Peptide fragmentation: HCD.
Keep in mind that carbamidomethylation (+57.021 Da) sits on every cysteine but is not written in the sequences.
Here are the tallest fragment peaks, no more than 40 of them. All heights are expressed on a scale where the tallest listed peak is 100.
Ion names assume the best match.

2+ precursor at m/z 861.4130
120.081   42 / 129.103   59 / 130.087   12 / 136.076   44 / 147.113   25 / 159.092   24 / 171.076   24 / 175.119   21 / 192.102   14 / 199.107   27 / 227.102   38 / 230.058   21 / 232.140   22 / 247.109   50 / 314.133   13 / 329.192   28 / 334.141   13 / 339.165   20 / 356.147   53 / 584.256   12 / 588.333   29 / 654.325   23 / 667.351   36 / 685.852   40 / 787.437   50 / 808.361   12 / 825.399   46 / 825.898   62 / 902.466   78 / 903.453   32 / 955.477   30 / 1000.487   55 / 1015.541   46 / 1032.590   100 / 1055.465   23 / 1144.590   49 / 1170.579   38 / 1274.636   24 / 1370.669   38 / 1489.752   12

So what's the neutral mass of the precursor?
The expression (m/z − 1.00728) × 2 evaluates to 1720.811 Da.

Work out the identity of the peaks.
147.113 y1, 588.333 y5, 787.437 y7, 902.466 y8, 1015.541 y9, 1144.590 y10, 1370.669 y12, 685.852 y12++, 129.103 y1-H2O, 130.087 y1-NH3, 247.109 b2-H2O, 334.141 b3-H2O, 314.133 internal SPE, 356.147 internal PEE, 584.256 internal PEEID, 136.076 imm(Y)

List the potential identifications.
- YTSPEEIDAQLQAEK (confidence 0.90)

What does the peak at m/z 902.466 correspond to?
The annotation at m/z 902.466 is y8, which stands for the last 8 residues (DAQLQAEK), charge 1+.

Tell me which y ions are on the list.
y1, y5, y7, y8, y9, y10 and y12.

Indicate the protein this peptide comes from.
28 kDa heat- and acid-stable phosphoprotein (PDAP1, Q13442), residues 17 to 31.

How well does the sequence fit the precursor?
Since the calculated m/z is 861.4151, the error works out to -2.4 ppm.